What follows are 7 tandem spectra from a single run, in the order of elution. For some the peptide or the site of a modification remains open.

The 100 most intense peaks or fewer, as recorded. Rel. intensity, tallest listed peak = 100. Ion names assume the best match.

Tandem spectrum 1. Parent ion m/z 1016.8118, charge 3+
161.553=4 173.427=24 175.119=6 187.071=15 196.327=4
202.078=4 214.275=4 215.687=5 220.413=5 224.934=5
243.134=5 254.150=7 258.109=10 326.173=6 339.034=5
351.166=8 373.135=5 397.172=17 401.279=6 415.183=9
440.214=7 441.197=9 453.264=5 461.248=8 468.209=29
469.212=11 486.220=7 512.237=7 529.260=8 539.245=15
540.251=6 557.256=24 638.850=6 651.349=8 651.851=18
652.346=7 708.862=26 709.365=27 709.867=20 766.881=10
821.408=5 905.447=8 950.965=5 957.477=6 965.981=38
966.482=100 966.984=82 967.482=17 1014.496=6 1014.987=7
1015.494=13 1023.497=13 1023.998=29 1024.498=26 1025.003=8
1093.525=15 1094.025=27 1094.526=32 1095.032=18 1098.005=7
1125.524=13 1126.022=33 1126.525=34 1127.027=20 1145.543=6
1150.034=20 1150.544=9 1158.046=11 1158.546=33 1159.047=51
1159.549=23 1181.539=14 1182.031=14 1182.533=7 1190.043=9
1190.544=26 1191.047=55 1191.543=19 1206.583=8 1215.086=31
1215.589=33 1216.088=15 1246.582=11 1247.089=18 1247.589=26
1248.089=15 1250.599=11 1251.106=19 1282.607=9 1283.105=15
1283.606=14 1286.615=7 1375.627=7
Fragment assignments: 175.119: y1 | 461.248: y4 | 651.349: y11 2+ | 708.862: y12 2+ | 965.981: y17 2+ | 1023.497: y18 2+ | 1125.524: y20 2+ | 1190.043: y21 2+ | 1246.582: y22 2+ | 187.071: b2 | 415.183: b4 | 486.220: b5 | 557.256: b6 | 957.477: y17-NH3 2+ | 1014.496: y18-H2O 2+ | 1093.525: y20-CH4SO 2+ | 1158.046: y21-CH4SO 2+ | 1181.539: y21-NH3 2+ | 397.172: b4-H2O | 468.209: b5-H2O | 539.245: b6-H2O | 529.260: a6 | 258.109: int. DAA | 469.212: b5-H2O 13C | 540.251: b6-H2O 13C | 709.365: y12 2+ 13C | 709.867: y12 2+ 13C2 | 1023.998: y18 2+ 13C | 1024.498: y18 2+ 13C2 | 1025.003: y18 2+ 13C3 | 1094.025: y20-CH4SO 2+ 13C | 1094.526: y20-CH4SO 2+ 13C2 | 1095.032: y20-CH4SO 2+ 13C3 | 1126.022: y20 2+ 13C | 1126.525: y20 2+ 13C2 | 1127.027: y20 2+ 13C3 | 1182.031: y21-NH3 2+ 13C | 1182.533: y21-NH3 2+ 13C2 | 1247.089: y22 2+ 13C | 1247.589: y22 2+ 13C2 | 1248.089: y22 2+ 13C3
Best match: DALDAAIEGM(ox)N(deam)GQTLDDRQITVNEAQSR - 85% / other - 15%
Mods: oxidation on M10 and deamidation on N11
Precursor mass error: +1.1 ppm
Bond coverage: 12 of 27
Measured neutral mass: 3047.414 Da

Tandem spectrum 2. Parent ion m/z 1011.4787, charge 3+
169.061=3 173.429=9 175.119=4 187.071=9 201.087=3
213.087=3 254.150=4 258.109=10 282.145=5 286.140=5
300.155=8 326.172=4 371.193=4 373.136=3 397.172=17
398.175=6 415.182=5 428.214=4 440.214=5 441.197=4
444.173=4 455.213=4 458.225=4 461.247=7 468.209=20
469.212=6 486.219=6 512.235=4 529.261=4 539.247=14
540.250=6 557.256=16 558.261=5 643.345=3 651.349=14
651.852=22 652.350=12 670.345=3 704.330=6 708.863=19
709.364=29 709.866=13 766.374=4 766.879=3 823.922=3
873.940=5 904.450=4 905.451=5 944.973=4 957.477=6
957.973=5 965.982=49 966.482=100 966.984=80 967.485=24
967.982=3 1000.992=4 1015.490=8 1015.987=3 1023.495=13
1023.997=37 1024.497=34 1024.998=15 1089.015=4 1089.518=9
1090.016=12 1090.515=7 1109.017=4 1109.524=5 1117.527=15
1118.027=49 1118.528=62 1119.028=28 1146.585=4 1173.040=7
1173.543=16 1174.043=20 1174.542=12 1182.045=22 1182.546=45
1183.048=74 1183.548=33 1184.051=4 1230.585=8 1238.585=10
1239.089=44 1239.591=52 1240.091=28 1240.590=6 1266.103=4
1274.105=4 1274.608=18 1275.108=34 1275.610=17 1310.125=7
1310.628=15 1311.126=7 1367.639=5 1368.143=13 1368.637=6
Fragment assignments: 175.119: y1 | 461.247: y4 | 704.330: y6 | 904.450: y8 | 651.349: y11 2+ | 708.863: y12 2+ | 766.374: y13 2+ | 965.982: y17 2+ | 1023.495: y18 2+ | 1089.015: y19 2+ | 1117.527: y20 2+ | 1182.045: y21 2+ | 1238.585: y22 2+ | 1274.105: y23 2+ | 187.071: b2 | 300.155: b3 | 415.182: b4 | 486.219: b5 | 557.256: b6 | 670.345: b7 | 957.477: y17-NH3 2+ | 1109.017: y20-NH3 2+ | 1173.040: y21-H2O 2+ | 1173.543: y21-NH3 2+ | 169.061: b2-H2O | 282.145: b3-H2O | 397.172: b4-H2O | 468.209: b5-H2O | 539.247: b6-H2O | 458.225: a5 | 529.261: a6 | 258.109: int. DAA | 371.193: int. ALDA | 398.175: b4-H2O 13C | 469.212: b5-H2O 13C | 540.250: b6-H2O 13C | 558.261: b6 13C | 651.852: y11 2+ 13C | 652.350: y11 2+ 13C2 | 709.364: y12 2+ 13C | 709.866: y12 2+ 13C2 | 766.879: y13 2+ 13C | 957.973: y17-NH3 2+ 13C | 966.482: y17 2+ 13C | 966.984: y17 2+ 13C2 | 967.485: y17 2+ 13C3 | 1089.518: y19 2+ 13C | 1090.016: y19 2+ 13C2 | 1090.515: y19 2+ 13C3 | 1109.524: y20-NH3 2+ 13C | 1174.043: y21-NH3 2+ 13C | 1174.542: y21-NH3 2+ 13C2 | 1182.546: y21 2+ 13C | 1183.048: y21 2+ 13C2 | 1183.548: y21 2+ 13C3
Best match: DALDAAIEGMN(deam)GQTLDDRQITVNEAQSR - 90%
Mods: deamidation on N11
Precursor mass error: -0.3 ppm
Bond coverage: 17 of 27
Measured neutral mass: 3031.414 Da

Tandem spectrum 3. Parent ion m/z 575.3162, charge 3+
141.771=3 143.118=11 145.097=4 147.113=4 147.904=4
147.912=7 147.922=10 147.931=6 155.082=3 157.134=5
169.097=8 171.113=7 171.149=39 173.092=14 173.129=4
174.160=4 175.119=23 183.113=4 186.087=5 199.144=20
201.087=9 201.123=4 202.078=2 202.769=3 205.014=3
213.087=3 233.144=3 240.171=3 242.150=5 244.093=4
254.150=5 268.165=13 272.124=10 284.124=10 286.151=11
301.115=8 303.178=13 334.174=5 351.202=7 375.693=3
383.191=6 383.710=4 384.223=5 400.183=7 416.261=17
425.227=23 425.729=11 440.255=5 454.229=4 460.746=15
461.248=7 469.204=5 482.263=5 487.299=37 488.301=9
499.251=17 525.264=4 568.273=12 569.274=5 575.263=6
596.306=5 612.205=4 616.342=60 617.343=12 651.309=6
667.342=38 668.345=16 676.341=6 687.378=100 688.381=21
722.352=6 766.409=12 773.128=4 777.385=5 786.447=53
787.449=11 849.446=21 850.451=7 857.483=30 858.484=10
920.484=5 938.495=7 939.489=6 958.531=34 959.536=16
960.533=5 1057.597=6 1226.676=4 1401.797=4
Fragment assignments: 175.119: y1 | 303.178: y2 | 416.261: y3 | 487.299: y4 | 616.342: y5 | 687.378: y6 | 786.447: y7 | 857.483: y8 | 958.531: y9 | 1057.597: y10 | 199.144: b2 | 384.223: b4 | 499.251: b5 | 596.306: b6 | 667.342: b7 | 766.409: b8 | 938.495: b10 | 286.151: y2-NH3 | 849.446: b9-H2O | 920.484: b10-H2O | 171.149: a2 | 143.118: int. AV-CO | 145.097: int. TA-CO | 155.082: int. TA-H2O | 169.097: int. PA | 171.113: int. AV | 173.092: int. TA | 173.129: int. VT-CO | 183.113: int. VT-H2O | 186.087: int. GQ | 201.087: int. AE | 201.123: int. VT | 213.087: int. N(deam)P | 242.150: int. IQ | 244.093: int. QN(deam) | 268.165: int. PAV | 272.124: int. AEA | 284.124: int. N(deam)PA | 301.115: int. GQN(deam) | 383.191: int. N(deam)PAV | 400.183: int. VGQN(deam) | 488.301: y4 13C | 617.343: y5 13C | 668.345: b7 13C | 688.381: y6 13C | 787.449: y7 13C | 850.451: b9-H2O 13C | 858.484: y8 13C | 959.536: y9 13C | 960.533: y9 13C2
Best match: VVGQN(deam)PAVTAVAEAIQR - 95%
Mods: deamidation on N5
Precursor mass error: +0.2 ppm
Bond coverage: 14 of 16
Measured neutral mass: 1722.927 Da

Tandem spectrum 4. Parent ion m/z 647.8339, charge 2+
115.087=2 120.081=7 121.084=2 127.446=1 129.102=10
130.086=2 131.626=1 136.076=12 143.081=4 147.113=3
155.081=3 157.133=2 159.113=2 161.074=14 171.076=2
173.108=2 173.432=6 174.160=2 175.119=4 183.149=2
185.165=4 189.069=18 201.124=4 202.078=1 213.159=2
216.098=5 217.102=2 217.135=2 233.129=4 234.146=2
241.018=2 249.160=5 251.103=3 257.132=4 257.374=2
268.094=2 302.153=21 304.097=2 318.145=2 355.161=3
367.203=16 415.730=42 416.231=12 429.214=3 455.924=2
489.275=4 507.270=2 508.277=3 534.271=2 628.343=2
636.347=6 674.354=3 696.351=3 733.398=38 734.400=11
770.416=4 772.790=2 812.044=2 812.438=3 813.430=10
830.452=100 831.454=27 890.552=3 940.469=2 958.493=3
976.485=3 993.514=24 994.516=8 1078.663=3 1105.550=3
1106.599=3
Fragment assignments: 175.119: y1 | 489.275: y4 | 636.347: y5 | 733.398: y6 | 367.203: y6 2+ | 830.452: y7 | 415.730: y7 2+ | 993.514: y8 | 1106.599: y9 | 189.069: b2 | 302.153: b3 | 812.438: y7-H2O | 813.430: y7-NH3 | 976.485: y8-NH3 | 161.074: a2 | 429.214: int. PPFS | 120.081: immonium F | 136.076: immonium Y | 121.084: immonium F 13C | 416.231: y7 2+ 13C | 734.400: y6 13C | 831.454: y7 13C | 994.516: y8 13C
Best match: GMIYPPFSNIR - 99%
Mods: none
Precursor mass error: -0.6 ppm
Bond coverage: 7 of 10
Measured neutral mass: 1293.653 Da
Termini: one end was not made by the enzyme

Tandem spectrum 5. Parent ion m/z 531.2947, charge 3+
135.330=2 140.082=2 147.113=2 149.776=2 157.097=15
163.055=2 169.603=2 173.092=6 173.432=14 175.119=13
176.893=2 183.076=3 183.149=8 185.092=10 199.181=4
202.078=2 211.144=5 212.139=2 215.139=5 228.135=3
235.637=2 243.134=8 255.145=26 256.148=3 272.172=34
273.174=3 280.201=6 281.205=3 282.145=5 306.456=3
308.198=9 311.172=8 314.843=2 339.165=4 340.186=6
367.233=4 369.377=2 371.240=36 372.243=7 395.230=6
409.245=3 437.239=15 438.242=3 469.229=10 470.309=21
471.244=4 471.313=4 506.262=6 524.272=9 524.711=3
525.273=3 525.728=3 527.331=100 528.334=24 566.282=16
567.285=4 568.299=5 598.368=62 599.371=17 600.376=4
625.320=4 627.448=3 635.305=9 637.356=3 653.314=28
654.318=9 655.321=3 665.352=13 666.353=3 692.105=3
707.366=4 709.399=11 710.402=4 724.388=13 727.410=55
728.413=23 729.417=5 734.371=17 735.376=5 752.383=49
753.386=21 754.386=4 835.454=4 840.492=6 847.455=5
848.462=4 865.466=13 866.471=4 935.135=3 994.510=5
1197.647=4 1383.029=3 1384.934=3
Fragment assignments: 175.119: y1 | 272.172: y2 | 371.240: y3 | 470.309: y4 | 527.331: y5 | 598.368: y6 | 727.410: y7 | 840.492: y8 | 1197.647: y11 | 185.092: b2 | 282.145: b3 | 395.230: b4 | 524.272: b5 | 653.314: b6 | 752.383: b7 | 865.466: b8 | 994.510: b9 | 255.145: y2-NH3 | 506.262: b5-H2O | 635.305: b6-H2O | 734.371: b7-H2O | 847.455: b8-H2O | 157.097: a2 | 367.233: a4 | 625.320: a6 | 724.388: a7 | 183.149: int. PI-CO | 211.144: int. PI | 215.139: int. IE-CO | 228.135: int. AGV | 243.134: int. IE | 308.198: int. PPI | 340.186: int. PIE | 437.239: int. PPIE | 469.229: int. PIEE | 471.244: int. IEEV | 566.282: int. PPIEE | 568.299: int. PIEEV | 665.352: int. PPIEEV | 256.148: y2-NH3 13C | 273.174: y2 13C | 372.243: y3 13C | 438.242: int. PPIE 13C | 471.313: y4 13C | 525.273: b5 13C | 528.334: y5 13C | 567.285: int. PPIEE 13C | 599.371: y6 13C | 600.376: y6 13C2 | 654.318: b6 13C | 655.321: b6 13C2 | 666.353: int. PPIEEV 13C | 728.413: y7 13C | 729.417: y7 13C2 | 735.376: b7-H2O 13C | 753.386: b7 13C | 754.386: b7 13C2 | 848.462: b8-H2O 13C | 866.471: b8 13C
Best match: SPPIEEVIQ(deam)AGVVPR - 99%
Mods: deamidation on Q9
Precursor mass error: +0.3 ppm
Bond coverage: 13 of 14
Measured neutral mass: 1590.862 Da

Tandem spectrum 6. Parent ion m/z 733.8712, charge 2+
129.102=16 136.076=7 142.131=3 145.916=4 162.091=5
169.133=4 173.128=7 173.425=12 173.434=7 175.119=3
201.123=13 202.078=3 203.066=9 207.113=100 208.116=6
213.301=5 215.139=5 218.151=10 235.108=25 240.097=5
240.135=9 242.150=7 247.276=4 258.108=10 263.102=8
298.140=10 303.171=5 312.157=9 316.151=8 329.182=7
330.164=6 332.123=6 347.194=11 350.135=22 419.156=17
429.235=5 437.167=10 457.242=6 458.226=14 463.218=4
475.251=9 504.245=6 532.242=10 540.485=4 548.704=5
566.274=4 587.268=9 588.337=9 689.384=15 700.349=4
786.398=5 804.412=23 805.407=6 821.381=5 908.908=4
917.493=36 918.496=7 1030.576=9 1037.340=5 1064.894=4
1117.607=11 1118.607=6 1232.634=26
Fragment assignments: 218.151: y2 | 347.194: y3 | 475.251: y4 | 588.337: y5 | 689.384: y6 | 804.412: y7 | 917.493: y8 | 1030.576: y9 | 1117.607: y10 | 1232.634: y11 | 235.108: b2 | 350.135: b3 | 437.167: b4 | 201.123: y2-NH3 | 329.182: y3-H2O | 330.164: y3-NH3 | 457.242: y4-H2O | 458.226: y4-NH3 | 786.398: y7-H2O | 332.123: b3-H2O | 419.156: b4-H2O | 532.242: b5-H2O | 207.113: a2 | 203.066: int. DS | 215.139: int. TL | 240.097: int. QE-H2O | 242.150: int. LQ | 258.108: int. QE | 263.102: int. FD | 298.140: int. DSL-H2O | 316.151: int. DSL | 429.235: int. DSLL | 463.218: int. FDSL | 208.116: a2 13C | 918.496: y8 13C | 1118.607: y10 13C
Best match: SFDSLLDTLQEKA - 99%
Mods: none
Precursor mass error: -1.5 ppm
Bond coverage: 10 of 12
Measured neutral mass: 1465.728 Da
Termini: one end was not made by the enzyme

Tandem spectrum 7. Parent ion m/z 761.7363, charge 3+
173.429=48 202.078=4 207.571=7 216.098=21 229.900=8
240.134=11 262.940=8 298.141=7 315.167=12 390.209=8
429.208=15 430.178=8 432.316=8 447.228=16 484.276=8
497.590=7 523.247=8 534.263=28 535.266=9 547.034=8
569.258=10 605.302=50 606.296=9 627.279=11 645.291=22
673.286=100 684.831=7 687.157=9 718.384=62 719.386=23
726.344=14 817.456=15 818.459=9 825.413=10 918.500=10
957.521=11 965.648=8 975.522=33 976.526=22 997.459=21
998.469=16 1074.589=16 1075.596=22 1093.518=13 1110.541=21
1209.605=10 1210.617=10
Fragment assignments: 390.209: y3 | 447.228: y4 | 534.263: y5 | 605.302: y6 | 718.384: y7 | 817.456: y8 | 918.500: y9 | 975.522: y10 | 1074.589: y11 | 216.098: b2 | 315.167: b3 | 429.208: b4 | 726.344: b7 | 825.413: b8 | 997.459: b10 | 1110.541: b11 | 1209.605: b12 | 957.521: y10-H2O | 298.141: b3-NH3 | 1093.518: b11-NH3 | 569.258: int. PAEVGD | 535.266: y5 13C | 719.386: y7 13C | 818.459: y8 13C | 976.526: y10 13C | 998.469: b10 13C | 1075.596: y11 13C | 1210.617: b12 13C
Best match: TNVNPAEVGDIVVGTVLASGSQR - 75% / other - 25%
Measured neutral mass: 2282.187 Da

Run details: The proteins underwent trypsin digestion. Measured on Orbitrap Fusion (HCD).